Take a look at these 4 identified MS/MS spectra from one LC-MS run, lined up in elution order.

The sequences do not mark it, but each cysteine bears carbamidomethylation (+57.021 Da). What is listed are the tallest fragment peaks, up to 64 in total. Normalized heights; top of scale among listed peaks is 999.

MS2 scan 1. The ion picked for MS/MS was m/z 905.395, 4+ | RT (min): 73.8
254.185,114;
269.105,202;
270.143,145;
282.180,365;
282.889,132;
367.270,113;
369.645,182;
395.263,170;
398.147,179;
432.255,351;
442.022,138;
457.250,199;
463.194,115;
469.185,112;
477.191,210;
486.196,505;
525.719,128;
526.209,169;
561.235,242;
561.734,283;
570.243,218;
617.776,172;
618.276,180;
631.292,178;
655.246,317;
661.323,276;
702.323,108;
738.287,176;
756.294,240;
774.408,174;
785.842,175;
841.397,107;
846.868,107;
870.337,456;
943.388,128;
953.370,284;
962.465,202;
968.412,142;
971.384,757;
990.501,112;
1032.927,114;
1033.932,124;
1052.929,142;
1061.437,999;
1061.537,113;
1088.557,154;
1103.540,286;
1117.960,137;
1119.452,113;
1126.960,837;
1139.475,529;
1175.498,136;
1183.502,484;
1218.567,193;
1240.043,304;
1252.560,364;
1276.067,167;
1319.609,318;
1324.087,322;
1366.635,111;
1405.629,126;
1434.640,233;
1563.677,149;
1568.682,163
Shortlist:
  HMEAGETNTPAIIMGEENEEDTDNSQLNDREK as its M+1 isotope (99%)
Assigned peaks: b2 at 269.105, TPA internal at 270.143, PAI internal at 282.180, b7-H2O++ at 369.645, PAII internal at 395.263, b3 at 398.147, y3 at 432.255, b4 at 469.185, b9-H2O++ at 477.191, b9++ at 486.196, b10-H2O++ at 525.719, b5 at 526.209, b11-H2O++ at 561.235, b11-H2O++ isotope at 561.734, b11++ at 570.243, b12-H2O++ at 617.776, b12-H2O++ isotope at 618.276, b6 at 655.246, y5 at 661.323, b7-H2O at 738.287, b7 at 756.294, y6 at 774.408, y14++ at 846.868, b8 at 870.337, a9 at 943.388, b9-H2O at 953.370, y16++ at 968.412, b9 at 971.384, y17++ at 1032.927, y18-NH3++ at 1052.929, y18++ at 1061.437, y9 at 1103.540, y19-H2O++ at 1117.960, y19++ at 1126.960, b11 at 1139.475, y20++ at 1183.502, y10 at 1218.567, y21++ at 1240.043, b12 at 1252.560, y11 at 1319.609, y23++ at 1324.087, y12 at 1434.640, y13 at 1563.677

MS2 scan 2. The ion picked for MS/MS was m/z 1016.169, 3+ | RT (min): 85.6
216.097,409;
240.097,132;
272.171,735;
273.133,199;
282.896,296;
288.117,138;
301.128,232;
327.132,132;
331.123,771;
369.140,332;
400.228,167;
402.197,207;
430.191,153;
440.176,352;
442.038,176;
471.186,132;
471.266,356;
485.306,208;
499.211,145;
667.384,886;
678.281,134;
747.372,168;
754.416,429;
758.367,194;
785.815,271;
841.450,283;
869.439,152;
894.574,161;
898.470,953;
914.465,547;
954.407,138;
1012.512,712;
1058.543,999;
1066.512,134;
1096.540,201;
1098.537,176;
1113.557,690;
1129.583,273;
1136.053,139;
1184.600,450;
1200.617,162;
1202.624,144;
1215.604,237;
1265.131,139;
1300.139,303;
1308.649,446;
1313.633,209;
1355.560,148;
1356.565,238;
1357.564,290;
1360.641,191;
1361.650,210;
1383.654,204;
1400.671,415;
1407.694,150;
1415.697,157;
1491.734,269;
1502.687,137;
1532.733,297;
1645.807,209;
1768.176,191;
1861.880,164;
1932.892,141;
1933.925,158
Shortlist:
  SQDVSVAARPSPSSYLSEATNGSSPVAQPR as its M+1 isotope (99%)
Assigned peaks: b2 at 216.097, y2 at 272.171, SEA internal at 288.117, b3 at 331.123, y3 at 400.228, a4 at 402.197, b4 at 430.191, y4 at 471.266, b5-H2O at 499.211, y6 at 667.384, y7 at 754.416, b8 at 758.367, y8 at 841.450, y9 at 898.470, b9 at 914.465, y10 at 1012.512, y21++ at 1066.512, y11-NH3 at 1096.540, y11 at 1113.557, y22-NH3++ at 1136.053, y12 at 1184.600, y24++ at 1215.604, y25++ at 1265.131, y26-NH3++ at 1300.139, y26++ at 1308.649, y13 at 1313.633, y14-NH3 at 1383.654, y14 at 1400.671, y28++ at 1415.697, b15 at 1532.733, b16 at 1645.807, b18 at 1861.880

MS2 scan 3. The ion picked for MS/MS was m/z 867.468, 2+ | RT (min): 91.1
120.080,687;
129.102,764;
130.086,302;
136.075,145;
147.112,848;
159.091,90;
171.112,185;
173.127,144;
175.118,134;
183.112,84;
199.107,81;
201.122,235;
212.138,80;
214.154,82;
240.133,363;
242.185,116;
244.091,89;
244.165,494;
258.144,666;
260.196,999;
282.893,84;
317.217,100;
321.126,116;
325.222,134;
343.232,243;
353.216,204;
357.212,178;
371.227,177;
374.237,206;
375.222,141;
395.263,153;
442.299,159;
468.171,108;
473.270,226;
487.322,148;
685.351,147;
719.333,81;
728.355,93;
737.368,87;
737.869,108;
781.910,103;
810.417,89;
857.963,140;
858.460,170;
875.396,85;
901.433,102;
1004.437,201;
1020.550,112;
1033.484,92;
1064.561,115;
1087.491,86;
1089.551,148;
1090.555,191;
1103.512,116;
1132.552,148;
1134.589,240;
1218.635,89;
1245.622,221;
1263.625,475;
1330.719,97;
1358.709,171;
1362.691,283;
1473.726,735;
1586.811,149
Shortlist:
  LGSLVENNERVFDLK as its M+1 isotope (99%)
Assigned peaks: Imm-F at 120.080, y1-H2O at 129.102, y1-NH3 at 130.086, y1 at 147.112, b2 at 171.112, SL-CO internal at 173.127, SL-H2O internal at 183.112, SL internal at 201.122, b3-H2O at 240.133, y2-H2O at 242.185, EN internal at 244.091, b3 at 258.144, y2 at 260.196, a4 at 343.232, b4-H2O at 353.216, y3-H2O at 357.212, b4 at 371.227, y3 at 375.222, b13-H2O++ at 728.355, b13++ at 737.368, b13++ isotope at 737.869, y13++ at 781.910, y14++ at 810.417, precursor-H2O++ at 857.963, precursor-H2O++ isotope at 858.460, y8 at 1020.550, y9 at 1134.589, y10-H2O at 1245.622, y10 at 1263.625, b12 at 1358.709, y11 at 1362.691, b13 at 1473.726, b14 at 1586.811

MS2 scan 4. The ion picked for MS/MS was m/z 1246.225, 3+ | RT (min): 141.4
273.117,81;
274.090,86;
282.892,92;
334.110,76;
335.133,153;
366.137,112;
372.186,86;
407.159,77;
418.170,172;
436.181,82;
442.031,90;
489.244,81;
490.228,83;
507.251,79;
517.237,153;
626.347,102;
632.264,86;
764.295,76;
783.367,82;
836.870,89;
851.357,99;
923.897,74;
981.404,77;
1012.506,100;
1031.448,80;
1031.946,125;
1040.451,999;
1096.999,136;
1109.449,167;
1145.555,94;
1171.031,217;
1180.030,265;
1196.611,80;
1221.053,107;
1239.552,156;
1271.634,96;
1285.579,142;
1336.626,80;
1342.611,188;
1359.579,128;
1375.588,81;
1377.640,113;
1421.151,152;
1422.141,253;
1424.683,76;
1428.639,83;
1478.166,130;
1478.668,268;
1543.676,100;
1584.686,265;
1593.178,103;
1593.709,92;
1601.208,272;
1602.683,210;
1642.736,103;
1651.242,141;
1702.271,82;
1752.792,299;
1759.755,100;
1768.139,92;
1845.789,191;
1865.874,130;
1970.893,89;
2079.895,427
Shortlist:
  YGNTVDMNSALETFIPHSSSPQHIEECCGWLR as its M+1 isotope (85%)
  something unlisted (15%)
Assigned peaks: GNT internal at 273.117, b3 at 335.133, GNTV internal at 372.186, b4-H2O at 418.170, b4 at 436.181, b5-H2O at 517.237, b6-H2O at 632.264, b7-NH3 at 764.295, y6 at 851.357, y17-H2O++ at 1031.448, y17-NH3++ at 1031.946, y17++ at 1040.451, y18++ at 1096.999, y8 at 1109.449, b22-H2O++ at 1180.030, y20++ at 1221.053, y21++ at 1285.579, y10 at 1359.579, y23++ at 1377.640, y24++ at 1421.151, y25++ at 1478.166, y25++ isotope at 1478.668, b14 at 1543.676, y12 at 1584.686, y27++ at 1601.208, y15 at 1845.789, y17 at 2079.895

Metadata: The sample under study is from Sparus aurata. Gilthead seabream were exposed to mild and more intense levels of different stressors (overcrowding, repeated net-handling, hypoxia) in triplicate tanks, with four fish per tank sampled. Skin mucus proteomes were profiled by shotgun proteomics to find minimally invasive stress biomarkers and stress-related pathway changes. Conditions of this sample: material: skin mucus; treatment: hypoxia. The digesting enzyme was trypsin. Which instrument? Q Exactive.